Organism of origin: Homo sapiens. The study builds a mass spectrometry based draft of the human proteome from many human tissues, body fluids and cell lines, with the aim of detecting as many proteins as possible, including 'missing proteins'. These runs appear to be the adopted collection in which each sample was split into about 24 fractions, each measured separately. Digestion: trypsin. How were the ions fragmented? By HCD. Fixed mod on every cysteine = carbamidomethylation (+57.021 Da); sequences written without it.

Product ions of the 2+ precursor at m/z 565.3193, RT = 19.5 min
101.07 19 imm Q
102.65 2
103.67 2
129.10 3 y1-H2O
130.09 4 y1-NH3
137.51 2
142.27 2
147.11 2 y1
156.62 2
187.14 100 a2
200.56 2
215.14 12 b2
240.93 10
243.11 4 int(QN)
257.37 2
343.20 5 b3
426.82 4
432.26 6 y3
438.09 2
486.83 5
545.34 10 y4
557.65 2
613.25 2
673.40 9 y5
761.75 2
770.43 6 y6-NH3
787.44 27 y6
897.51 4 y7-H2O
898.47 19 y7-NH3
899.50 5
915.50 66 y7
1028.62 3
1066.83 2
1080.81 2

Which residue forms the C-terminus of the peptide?
K = lysine.

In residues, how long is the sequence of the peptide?
The peptide is 9 residues long.

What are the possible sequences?
TIQNQLREK
P(correct): 99%

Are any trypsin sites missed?
1 missed: after R7.

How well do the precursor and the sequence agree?
Theoretical m/z 565.3198; mass error -0.9 ppm.